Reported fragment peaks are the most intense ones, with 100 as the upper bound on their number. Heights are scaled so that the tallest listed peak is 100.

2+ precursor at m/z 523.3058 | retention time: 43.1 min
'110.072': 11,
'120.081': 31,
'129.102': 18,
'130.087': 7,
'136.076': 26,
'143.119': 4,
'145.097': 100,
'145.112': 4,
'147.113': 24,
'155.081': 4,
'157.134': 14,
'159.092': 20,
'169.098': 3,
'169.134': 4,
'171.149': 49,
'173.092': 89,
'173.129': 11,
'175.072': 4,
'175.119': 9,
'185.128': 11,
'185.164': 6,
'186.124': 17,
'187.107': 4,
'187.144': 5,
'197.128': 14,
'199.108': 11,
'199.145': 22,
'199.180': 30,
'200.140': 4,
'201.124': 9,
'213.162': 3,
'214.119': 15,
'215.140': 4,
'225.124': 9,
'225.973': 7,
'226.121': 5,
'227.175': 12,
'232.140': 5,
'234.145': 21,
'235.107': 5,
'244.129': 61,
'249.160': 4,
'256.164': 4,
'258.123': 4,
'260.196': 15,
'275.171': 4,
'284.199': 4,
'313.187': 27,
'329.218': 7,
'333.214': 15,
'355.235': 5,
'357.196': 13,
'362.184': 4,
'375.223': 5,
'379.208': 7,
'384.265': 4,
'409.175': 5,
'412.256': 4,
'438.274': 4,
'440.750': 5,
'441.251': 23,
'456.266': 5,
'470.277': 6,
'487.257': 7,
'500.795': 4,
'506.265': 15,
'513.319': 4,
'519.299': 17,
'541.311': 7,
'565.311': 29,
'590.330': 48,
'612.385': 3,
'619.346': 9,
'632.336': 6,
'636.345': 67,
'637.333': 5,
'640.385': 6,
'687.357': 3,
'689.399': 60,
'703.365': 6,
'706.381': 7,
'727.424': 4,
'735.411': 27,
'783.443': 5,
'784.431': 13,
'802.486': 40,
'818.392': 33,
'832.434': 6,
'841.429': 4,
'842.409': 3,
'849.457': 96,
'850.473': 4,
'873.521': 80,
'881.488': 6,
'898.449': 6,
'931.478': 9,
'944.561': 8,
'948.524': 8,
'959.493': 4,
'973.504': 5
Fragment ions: y1 +K = 147.113 | y2 +S = 234.145 | y3 +V = 333.214 | y5 +AW = 590.330 | y6 +V = 689.399 | y7 +L = 802.486 | y8 +A = 873.521 | y9 +A = 944.561 | b2 +TA = 173.092 | b3 +A = 244.129 | y1-H2O = 129.102 | y1-NH3 = 130.087 | b2-H2O = 155.081 | b3-H2O = 226.121 | b5-H2O = 438.274 | b9-H2O = 881.488 | a2 = 145.097 | internal AAL = 256.164 | internal ALV = 284.199 | internal AALV = 355.235 | internal LVAW = 470.277 | imm(W) = 159.092
Best match: TAALVAWVSK (confident)
Mods: none
Molecular formula: C49H80N12O13
Calculated mass: 1044.5968 Da
Precursor error: +0.3 ppm
Bonds covered: 8 of 9
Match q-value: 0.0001
Measured neutral mass: 1044.597 Da
Order not fixed by the main ion series: A6-W7
Looks chimeric with: VVNVASVFGR (2+, m/z 524.30): y1 = 175.119 | b2 = 199.145 | y2 = 232.140 | b3 = 313.187 | y3 = 379.208 | b4 = 412.256 | y5 = 565.311 | y6 = 636.345 | y7 = 735.411 | y8 = 849.457 | y9 = 948.524

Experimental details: The sample is from Scophthalmus maximus. Conditions of this sample: material: liver lipid droplets; time: 48 hours post-injection; treatment: PBS injection (control). Digested with trypsin. Fragmentation: HCD; instrument: Q Exactive HF.